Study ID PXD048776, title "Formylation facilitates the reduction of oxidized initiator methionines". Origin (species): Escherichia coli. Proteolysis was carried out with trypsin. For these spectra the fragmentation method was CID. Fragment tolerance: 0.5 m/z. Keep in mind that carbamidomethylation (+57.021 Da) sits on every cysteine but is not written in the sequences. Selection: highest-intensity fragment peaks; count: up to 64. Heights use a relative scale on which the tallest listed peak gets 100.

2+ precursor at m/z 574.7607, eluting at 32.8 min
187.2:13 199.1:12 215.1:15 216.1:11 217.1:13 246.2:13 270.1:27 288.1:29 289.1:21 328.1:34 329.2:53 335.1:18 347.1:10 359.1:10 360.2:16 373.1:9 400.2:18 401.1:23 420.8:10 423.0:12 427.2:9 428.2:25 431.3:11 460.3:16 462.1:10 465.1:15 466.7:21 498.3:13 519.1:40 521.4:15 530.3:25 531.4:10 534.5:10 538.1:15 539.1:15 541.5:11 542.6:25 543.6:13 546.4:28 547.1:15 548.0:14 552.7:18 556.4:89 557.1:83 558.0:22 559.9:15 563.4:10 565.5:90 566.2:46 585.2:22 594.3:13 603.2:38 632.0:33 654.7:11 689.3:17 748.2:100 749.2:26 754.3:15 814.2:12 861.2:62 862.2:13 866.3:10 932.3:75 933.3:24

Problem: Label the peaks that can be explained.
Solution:
- y3 +STK, 335.1
- y4 +Y, 498.3
- y5 +S, 585.2
- y6 +M[Dioxidation], 748.2
- y7 +I, 861.2
- y7^2, 431.3
- y8 +A, 932.3
- y8^2, 466.7
- b2 +DT, 217.1
- b3 +A, 288.1
- b4 +I, 401.1
- b7 +M[Dioxidation]SY, 814.2
- b3-H2O, 270.1
- a4, 373.1
- p-H2O^2, 565.5
- y6+i, 749.2
- y7+i, 862.2
- y8+i, 933.3

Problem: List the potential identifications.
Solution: DTAIM[Dioxidation]SYSTK
Confidence: good, 90%
Other candidates: none in contention